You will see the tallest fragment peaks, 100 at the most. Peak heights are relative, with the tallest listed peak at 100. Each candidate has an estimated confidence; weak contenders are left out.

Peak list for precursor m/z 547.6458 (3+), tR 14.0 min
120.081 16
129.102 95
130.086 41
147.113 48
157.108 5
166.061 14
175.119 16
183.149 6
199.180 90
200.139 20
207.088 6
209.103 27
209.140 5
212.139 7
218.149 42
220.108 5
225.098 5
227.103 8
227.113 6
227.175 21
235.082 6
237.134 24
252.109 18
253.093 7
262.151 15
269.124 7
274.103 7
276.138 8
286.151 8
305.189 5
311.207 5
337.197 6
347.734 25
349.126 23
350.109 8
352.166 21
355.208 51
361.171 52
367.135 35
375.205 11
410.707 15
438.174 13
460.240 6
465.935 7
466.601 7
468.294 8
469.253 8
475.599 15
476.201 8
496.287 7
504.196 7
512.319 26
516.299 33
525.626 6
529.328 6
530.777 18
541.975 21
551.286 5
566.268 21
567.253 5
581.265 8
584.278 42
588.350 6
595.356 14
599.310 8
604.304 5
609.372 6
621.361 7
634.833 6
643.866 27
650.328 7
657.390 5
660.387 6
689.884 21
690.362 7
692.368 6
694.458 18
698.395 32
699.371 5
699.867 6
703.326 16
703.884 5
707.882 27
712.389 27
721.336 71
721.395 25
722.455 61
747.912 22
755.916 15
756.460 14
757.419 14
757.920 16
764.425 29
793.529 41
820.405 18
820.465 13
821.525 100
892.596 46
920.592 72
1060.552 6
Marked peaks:
ion	m/z
y1-H2O	129.102
y1-NH3	130.086
y1	147.113
a2	199.180
y2-H2O	200.139
HA internal	209.103
VH-CO internal	209.140
y2	218.149
HN(deam)-CO internal	225.098
b2	227.175
VH internal	237.134
NH internal	252.109
HN(deam) internal	253.093
ER internal	286.151
b5²⁺	305.189
y3-H2O	337.197
y3	355.208
y6²⁺	361.171
HN(deam)N internal	367.135
y7²⁺	410.707
N(deam)NHA internal	438.174
y8²⁺	460.240
y4	469.253
IERP internal	496.287
HN(deam)NH internal	504.196
b4	512.319
b9²⁺	529.328
precursor-NH3³⁺	541.975
y5-NH3	567.253
y5	584.278
b5	609.372
b11²⁺	643.866
a6	694.458
y12-NH3²⁺	699.371
y12-NH3²⁺ M+1	699.867
b12-NH3²⁺	703.884
y12²⁺	707.882
b12²⁺	712.389
y6	721.336
b6	722.455
b13²⁺	747.912
y13-NH3²⁺	755.916
y13²⁺	764.425
a7	793.529
y7	820.405
b7	821.525
a8	892.596
b8	920.592
Likeliest peptide: LIERPIVVHN(deam)NHAK
Confidence: fair, 65%
Alternatives: LIERPIVVHNN(deam)HAK (speculative, 35%)
Localization is not certain.
Species: Aliivibrio salmonicida
Neutral mass: 1639.916 Da

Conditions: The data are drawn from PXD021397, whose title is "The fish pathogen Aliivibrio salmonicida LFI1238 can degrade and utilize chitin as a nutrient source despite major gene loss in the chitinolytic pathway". Organism of origin: Aliivibrio salmonicida LFI1238. Conditions of this sample: strain: LFI1238; medium: minimal medium with 1% beta-chitin as sole carbon source; time: mid-exponential phase. Protease for the digest: trypsin. MS2 spectra: HCD, acquired on Q Exactive.